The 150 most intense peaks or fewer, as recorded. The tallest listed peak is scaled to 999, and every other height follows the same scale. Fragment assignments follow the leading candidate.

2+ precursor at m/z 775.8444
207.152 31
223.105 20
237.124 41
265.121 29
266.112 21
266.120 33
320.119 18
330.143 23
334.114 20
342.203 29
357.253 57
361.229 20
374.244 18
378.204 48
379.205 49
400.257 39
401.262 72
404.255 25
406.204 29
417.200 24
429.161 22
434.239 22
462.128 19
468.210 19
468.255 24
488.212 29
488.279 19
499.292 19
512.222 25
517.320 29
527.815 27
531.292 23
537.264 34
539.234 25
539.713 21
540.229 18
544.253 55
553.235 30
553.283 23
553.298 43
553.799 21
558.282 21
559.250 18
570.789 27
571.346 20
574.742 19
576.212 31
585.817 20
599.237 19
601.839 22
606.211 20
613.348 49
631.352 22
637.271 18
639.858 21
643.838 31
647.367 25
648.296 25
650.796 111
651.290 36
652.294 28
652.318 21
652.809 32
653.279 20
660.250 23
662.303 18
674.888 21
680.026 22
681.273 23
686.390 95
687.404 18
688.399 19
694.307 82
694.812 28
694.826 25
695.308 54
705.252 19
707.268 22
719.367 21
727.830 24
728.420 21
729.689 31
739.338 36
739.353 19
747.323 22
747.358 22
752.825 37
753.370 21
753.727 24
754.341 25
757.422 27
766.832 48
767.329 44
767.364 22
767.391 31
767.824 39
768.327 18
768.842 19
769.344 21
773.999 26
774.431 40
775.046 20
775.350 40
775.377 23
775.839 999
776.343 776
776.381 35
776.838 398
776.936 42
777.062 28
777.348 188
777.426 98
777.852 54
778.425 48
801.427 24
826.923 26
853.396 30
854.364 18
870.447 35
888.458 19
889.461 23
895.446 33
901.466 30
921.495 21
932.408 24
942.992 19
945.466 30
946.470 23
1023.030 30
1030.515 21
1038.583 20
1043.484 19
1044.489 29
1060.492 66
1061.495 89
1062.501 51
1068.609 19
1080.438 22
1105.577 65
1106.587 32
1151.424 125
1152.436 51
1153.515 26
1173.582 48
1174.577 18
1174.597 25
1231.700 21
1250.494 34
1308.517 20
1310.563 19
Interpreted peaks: a2 (223.105); y4 (400.257); b4 (512.222); y5 (537.264); y11^2+ (650.796); b5-17 (681.273); y12^2+ (694.307); y12^2+ M+1 (694.812); y7 (739.338); p-18^2+ (766.832); p-18^2+ M+1 (767.329); p-18^2+ M+2 (767.824); p-18^2+ M+3 (768.327); p^2+ (775.839); p^2+ M+1 (776.343); p^2+ M+2 (776.838); y8 (853.396); b9 (1151.424); b9 M+1 (1152.436); y10 (1153.515); b10 (1250.494)
Suggested sequence: YSFNWNAMDVGPK with a sodium ion in place of a proton (+21.982 Da); the site is not settled - 90%
Measured neutral mass: 1549.674 Da

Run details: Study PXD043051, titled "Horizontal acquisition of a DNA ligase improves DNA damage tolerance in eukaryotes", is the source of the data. The sample under study is from Adineta vaga. The sample: material: whole animal soluble protein extract. enzyme=trypsin. Data were collected on timsTOF Pro.